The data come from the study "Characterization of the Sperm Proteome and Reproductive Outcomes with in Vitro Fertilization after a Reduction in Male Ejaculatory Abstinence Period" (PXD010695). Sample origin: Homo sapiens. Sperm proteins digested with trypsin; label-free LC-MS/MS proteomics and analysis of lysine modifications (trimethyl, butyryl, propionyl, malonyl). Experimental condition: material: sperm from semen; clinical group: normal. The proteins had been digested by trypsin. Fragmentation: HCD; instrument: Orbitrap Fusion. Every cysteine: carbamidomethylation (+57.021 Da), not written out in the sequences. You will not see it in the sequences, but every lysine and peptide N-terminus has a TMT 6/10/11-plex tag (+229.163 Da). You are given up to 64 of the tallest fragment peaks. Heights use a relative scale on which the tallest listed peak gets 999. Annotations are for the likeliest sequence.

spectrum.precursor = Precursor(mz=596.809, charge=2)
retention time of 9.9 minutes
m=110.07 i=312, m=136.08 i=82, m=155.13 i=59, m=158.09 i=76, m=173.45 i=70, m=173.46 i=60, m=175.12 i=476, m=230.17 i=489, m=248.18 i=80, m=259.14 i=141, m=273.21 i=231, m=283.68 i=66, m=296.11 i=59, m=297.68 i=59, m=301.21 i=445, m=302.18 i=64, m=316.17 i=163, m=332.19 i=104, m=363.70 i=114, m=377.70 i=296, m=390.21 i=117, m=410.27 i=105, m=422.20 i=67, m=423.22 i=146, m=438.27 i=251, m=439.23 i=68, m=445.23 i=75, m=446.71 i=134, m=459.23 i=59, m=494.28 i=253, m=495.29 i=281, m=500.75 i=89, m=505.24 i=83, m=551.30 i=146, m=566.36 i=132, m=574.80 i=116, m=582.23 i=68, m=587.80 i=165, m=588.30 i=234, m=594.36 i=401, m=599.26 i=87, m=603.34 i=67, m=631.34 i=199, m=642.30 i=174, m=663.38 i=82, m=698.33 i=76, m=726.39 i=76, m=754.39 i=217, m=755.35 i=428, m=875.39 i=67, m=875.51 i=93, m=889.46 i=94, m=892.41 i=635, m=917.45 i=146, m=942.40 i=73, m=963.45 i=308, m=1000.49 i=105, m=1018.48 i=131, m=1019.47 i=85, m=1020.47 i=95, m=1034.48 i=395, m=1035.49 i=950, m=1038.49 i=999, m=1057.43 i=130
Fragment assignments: 110.07 imm(H), 136.08 imm(Y), 158.09 y1-NH3, 175.12 y1, 230.17 cleaved tag, 259.14 y2-NH3, 273.21 a1, 297.68 b4(2+), 301.21 b1, 377.70 b5(2+), 410.27 a2, 422.20 y3-NH3, 438.27 b2, 439.23 y3, 446.71 y7(2+), 459.23 b6(2+), 495.29 b3, 500.75 b7-H2O(2+), 566.36 a4, 582.23 y4-NH3, 587.80 parent-H2O(2+), 588.30 parent-NH3(2+), 594.36 b4, 599.26 y4, 698.33 y5, 726.39 a5, 754.39 b5, 755.35 y6, 875.39 y7-NH3, 889.46 a6, 892.41 y7, 917.45 b6, 1000.49 b7-H2O
Proposed peptide: AHGVCYTR (confidence 99%)
Modifications: only the fixed ones
Molecular formula: C48[13C]4H82N15[15N]O14S
Bond coverage: 7 of 7
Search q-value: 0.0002
Measured neutral mass: 1191.603 Da